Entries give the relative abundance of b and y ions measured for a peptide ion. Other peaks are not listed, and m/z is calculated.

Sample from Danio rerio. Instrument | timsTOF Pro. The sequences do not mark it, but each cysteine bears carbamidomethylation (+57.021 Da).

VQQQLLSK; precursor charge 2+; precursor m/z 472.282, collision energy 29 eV
(228.134) 0.316 (b2)
(234.145) 0.368 (y2)
(347.229) 0.912 (y3)
(356.193) 0.684 (b3)
(460.313) 1.000 (y4)
(484.251) 0.158 (b4)
(588.372) 0.219 (y5)
(597.336) 0.342 (b5)
(716.430) 0.360 (y6)
(844.489) 0.360 (y7)

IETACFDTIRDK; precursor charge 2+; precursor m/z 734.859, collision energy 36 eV
(243.134) 0.952 (b2)
(344.182) 0.778 (b3)
(415.219) 0.952 (b4)
(418.241) 0.730 (y3)
(531.325) 0.746 (y4)
(575.249) 0.460 (b5)
(632.373) 0.778 (y5)
(747.400) 0.730 (y6)
(837.345) 0.397 (b7)
(894.468) 0.793 (y7)
(938.392) 0.397 (b8)
(1054.499) 1.000 (y8)
(1125.536) 0.571 (y9)
(1207.578) 0.159 (b10)
(1226.583) 0.143 (y10)
(1355.626) 0.317 (y11)

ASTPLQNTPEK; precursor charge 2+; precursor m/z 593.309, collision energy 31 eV
(357.177) 0.636 (b4)
(373.208) 1.000 (y3)
(470.261) 0.758 (b5)
(474.256) 0.394 (y4)
(588.299) 0.697 (y5)
(598.320) 0.455 (b6)
(712.362) 0.621 (b7)
(716.357) 0.712 (y6)
(813.410) 0.485 (b8)
(829.441) 0.621 (y7)
(926.494) 0.409 (y8)
(1027.542) 0.303 (y9)

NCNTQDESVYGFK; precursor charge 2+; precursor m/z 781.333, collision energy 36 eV
(275.081) 1.000 (b2)
(294.181) 0.447 (y2)
(351.203) 0.988 (y3)
(389.124) 0.294 (b3)
(490.171) 0.271 (b4)
(514.266) 0.706 (y4)
(613.334) 0.447 (y5)
(618.230) 0.506 (b5)
(700.366) 0.106 (y6)
(733.257) 0.718 (b6)
(829.409) 0.565 (y7)
(944.436) 0.659 (y8)
(1048.400) 0.118 (b9)
(1072.495) 0.341 (y9)
(1173.542) 0.859 (y10)
(1287.585) 0.282 (y11)

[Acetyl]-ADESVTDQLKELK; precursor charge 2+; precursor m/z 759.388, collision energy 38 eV
(229.082) 0.375 (b2)
(260.197) 0.183 (y2)
(358.124) 1.000 (b3)
(389.239) 0.147 (y3)
(445.157) 0.721 (b4)
(517.334) 0.159 (y4)
(544.225) 0.223 (b5)
(630.419) 0.147 (y5)
(645.273) 0.402 (b6)
(758.477) 0.335 (y6)
(760.300) 0.092 (b7)
(873.504) 0.375 (y7)
(888.358) 0.143 (b8)
(974.552) 0.514 (y8)
(1001.442) 0.259 (b9)
(1073.620) 0.179 (y9)
(1160.652) 0.100 (y10)
(1258.580) 0.036 (b11)
(1289.695) 0.088 (y11)